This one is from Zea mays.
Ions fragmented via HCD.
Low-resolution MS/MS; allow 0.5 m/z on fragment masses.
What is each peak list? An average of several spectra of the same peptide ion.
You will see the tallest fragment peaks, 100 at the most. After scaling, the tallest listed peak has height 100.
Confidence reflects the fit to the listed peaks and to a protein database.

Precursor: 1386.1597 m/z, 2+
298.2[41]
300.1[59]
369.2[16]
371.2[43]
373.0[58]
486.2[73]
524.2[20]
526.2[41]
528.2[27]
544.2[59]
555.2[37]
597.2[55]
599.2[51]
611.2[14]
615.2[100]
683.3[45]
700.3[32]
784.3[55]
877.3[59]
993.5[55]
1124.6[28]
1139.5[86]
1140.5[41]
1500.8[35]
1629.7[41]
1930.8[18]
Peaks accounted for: 877.3 is y7, 1139.5 is y9, 1500.8 is y12, 1629.7 is y13, 1930.8 is y16, 544.2 is b5, 615.2 is b6, 528.2 is y4-NH3, 526.2 is b5-H2O, 597.2 is b6-H2O, 1124.6 is b11-H2O, 700.3 is a7 or y6-NH3, 1140.5 is y9 M+1
Candidate sequences:
1. LEDADALIDSVETFIFDC[Carbamidomethyl]DGVIWK - 90%
Mods: carbamidomethylation on C18 | Chemical formula: C125H187N27O42S | Intensity explained: 52% | Cleavages seen: 7 of 23